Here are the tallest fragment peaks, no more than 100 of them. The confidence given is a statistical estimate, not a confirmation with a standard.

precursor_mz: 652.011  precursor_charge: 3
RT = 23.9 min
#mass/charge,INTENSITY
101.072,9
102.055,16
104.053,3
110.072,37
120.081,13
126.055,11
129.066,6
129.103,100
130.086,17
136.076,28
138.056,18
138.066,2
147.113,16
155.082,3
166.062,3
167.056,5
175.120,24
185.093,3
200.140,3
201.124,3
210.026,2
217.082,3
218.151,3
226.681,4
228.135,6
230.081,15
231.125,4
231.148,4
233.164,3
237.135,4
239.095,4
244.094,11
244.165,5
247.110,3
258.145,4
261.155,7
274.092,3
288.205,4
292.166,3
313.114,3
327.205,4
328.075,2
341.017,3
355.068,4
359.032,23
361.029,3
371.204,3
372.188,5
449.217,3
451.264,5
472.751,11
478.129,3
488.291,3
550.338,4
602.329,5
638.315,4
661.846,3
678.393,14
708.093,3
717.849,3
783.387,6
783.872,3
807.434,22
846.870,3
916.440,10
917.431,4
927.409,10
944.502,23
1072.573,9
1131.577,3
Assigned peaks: 175.120 (y1 +R) | 288.205 (y2 +I) | 451.264 (y3 +Y) | 550.338 (y4 +V) | 678.393 (y5 +Q) | 807.434 (y6 +E) | 944.502 (y7 +H) | 472.751 (y7++) | 1072.573 (y8 +K) | 661.846 (y10++ +SY) | 783.387 (y12++ +NE) | 717.849 (y11-NH3++) | 101.072 (Imm-Q) | 102.055 (Imm-E) | 110.072 (Imm-H) | 120.081 (Imm-F) | 136.076 (Imm-Y)
Proposed peptide: KFLNESYKHEQVYIR
Estimated confidence: 99%
Formula: C90H136N24O25
Theoretical neutral mass: 1953.0108 Da
Backbone bonds with an ion: 10 of 14
Observed mass: 1953.011 Da
Residues whose order the peaks leave open: K1-L3, N4-E5, S6-Y7

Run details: This one is from Homo sapiens. The digestion used trypsin. Peptides were fragmented with HCD.